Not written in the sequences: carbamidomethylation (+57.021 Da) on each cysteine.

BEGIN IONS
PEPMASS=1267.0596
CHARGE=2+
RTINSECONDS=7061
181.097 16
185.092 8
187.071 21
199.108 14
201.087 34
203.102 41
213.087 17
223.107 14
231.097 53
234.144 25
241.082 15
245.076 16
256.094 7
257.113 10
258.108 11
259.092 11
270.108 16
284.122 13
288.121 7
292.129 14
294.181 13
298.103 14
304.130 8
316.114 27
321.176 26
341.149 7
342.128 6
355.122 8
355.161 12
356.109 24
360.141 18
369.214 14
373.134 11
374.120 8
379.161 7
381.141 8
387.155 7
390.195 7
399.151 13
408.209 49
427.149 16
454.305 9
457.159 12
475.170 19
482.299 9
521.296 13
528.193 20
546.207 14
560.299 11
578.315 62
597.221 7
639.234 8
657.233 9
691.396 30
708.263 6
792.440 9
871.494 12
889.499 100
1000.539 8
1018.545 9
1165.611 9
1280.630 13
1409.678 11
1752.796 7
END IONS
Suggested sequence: TEEDAEASYQEDFEPTLGLSSSK
Confidence in the match: 0.99
PTMs: none; Calculated mass: 2532.1028 Da; Precursor mass error: +0.7 ppm; Intensity explained: 84%; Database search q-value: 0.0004; Neutral mass: 2532.105 Da; Stretches of unproven order: T1-E2, E6-Q10, S22-K23
Fragment ions: internal PT-H2O (181.10); internal DA (187.07); internal PT (199.11); internal AE (201.09); a2 (203.10); b2-H2O (213.09); b2 (231.10); y2 (234.14); internal EE-H2O (241.08); internal ED (245.08); internal QE (258.11); internal EE (259.09); internal EAS-H2O (270.11); internal EAS (288.12); internal YQ (292.13); internal EDA-H2O (298.10); internal EDA (316.11); y3 (321.18); b3-H2O (342.13); internal QED-H2O (355.12); internal EED-H2O (356.11); b3 (360.14); internal PTLG (369.21); internal QED (373.13); internal EED (374.12); internal SYQ (379.16); y4-H2O (390.20); y4 (408.21); b4-H2O (457.16); b4 (475.17); internal PTLGL (482.30); y5 (521.30); b5-H2O (528.19); b5 (546.21); y6-H2O (560.30); y6 (578.32); b6-H2O (657.23); y7 (691.40); y8 (792.44); y9-H2O (871.49); y9 (889.50); y10-H2O (1000.54); y10 (1018.55); y11 (1165.61); y12 (1280.63); y13 (1409.68)

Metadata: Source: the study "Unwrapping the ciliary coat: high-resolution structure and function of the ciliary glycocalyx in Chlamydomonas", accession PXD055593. The biological material was derived from Chlamydomonas reinhardtii. Sample details: strain: M32; genotype: wild type; material: isolated cilia. Proteolysis: trypsin. Precursors were fragmented using HCD; instrument: Q Exactive HF.